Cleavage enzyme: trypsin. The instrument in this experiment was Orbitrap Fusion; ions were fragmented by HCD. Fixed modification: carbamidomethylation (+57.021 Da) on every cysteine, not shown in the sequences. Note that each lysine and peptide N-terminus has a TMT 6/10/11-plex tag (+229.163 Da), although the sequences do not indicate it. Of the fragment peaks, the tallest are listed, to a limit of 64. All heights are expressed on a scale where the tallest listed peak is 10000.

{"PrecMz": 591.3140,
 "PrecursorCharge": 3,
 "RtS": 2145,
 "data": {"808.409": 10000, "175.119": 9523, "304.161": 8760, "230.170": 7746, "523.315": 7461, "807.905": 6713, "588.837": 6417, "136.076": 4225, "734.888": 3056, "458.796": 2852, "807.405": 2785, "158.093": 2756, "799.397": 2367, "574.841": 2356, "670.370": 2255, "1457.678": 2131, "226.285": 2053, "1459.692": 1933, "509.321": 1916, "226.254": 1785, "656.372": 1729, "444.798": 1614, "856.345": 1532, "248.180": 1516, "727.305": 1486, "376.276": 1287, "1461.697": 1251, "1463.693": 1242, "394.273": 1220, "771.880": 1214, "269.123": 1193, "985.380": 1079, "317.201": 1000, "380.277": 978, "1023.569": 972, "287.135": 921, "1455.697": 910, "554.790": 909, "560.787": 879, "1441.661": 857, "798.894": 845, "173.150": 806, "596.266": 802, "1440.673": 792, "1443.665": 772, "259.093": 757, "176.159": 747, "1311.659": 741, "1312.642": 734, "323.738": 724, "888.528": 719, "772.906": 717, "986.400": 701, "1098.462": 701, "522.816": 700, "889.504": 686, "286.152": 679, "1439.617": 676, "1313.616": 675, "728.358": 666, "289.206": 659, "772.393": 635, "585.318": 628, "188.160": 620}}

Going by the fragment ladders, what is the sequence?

The precursor ion at m/z 591.3140 carries charge 3+, so its neutral mass is 1770.920 Da.

y series, read from the C-terminus, beginning at water plus a proton (19.018):
y1 175.119: +156.101 = R
y2 304.161: +129.042 = E
y4 596.266: +292.105 = a mass that would fit E + Y
y5 727.305: +131.039 = M
y6 856.345: +129.040 = E
y7 985.380: +129.035 = E
y8 1098.462: +113.082 = L/I
Delta mass, final y ion to intact peptide (MH+): 673.47 = a mass that would fit K(+229.16) + S, after taking off the terminal +229.16

So far the sequence reads [gap 673.47]LEEM[gap 292.105]ER, with masses in place of the unread parts. L is written for L/I.

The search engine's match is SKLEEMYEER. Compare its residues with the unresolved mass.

[TMT6plex]-SK[TMT6plex] accounts for the 673.47 gap (calc. 673.453).
YE accounts for the 292.105 gap (calc. 292.106).
Whole peptide: calculated 1770.923 Da, measured 1770.920.

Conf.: 99%
Fragment assignments:
immonium Y	136.076
y(1)-NH3	158.093
y(1)	175.119
tag ion	230.170
int. EE	259.093
y(2)-H2O	286.152
y(2)-NH3	287.135
a(1)	289.206
y(2)	304.161
b(1)	317.201
b(3)++	394.273
b(4)++	458.796
b(5)++	523.315
parent-H2O+++	585.318
b(6)++	588.837
y(4)	596.266
b(7)++	670.370
y(5)	727.305
y(9)++	728.358
b(8)++	734.888
b(9)++	799.397
y(6)	856.345
y(7)	985.380
y(8)	1098.462